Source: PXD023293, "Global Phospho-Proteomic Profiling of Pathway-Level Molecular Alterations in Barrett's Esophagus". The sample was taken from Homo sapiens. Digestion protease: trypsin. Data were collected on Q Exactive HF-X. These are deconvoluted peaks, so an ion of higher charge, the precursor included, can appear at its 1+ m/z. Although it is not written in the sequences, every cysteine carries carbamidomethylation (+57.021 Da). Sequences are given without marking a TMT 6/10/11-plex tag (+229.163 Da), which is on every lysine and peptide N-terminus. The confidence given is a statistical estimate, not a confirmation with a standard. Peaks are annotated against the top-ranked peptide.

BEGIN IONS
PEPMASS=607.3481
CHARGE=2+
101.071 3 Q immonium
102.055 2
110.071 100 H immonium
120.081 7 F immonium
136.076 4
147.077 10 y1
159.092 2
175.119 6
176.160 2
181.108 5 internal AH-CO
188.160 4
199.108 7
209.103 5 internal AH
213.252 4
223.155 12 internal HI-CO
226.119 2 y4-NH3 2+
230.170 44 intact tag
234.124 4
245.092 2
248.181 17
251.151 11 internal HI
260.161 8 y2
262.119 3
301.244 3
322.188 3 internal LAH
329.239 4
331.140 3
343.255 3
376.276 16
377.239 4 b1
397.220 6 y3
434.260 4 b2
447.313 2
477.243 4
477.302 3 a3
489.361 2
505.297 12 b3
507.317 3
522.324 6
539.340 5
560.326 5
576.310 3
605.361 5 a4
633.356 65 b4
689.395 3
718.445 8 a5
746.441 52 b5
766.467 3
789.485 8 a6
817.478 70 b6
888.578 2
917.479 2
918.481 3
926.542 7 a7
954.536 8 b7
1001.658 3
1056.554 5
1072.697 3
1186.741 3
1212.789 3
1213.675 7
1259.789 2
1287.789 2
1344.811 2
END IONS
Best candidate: FGAQLAHIQ
P(correct): 99%
PTMs: only the fixed ones
Formula: C53[13C]4H89N14[15N]O14
Mass error: -0.1 ppm
Bond coverage: 8 of 8
Source protein: Keratin, type I cytoskeletal 19 (KRT19, P08727)
Protein positions: 331-339
Measured neutral mass: 1212.682 Da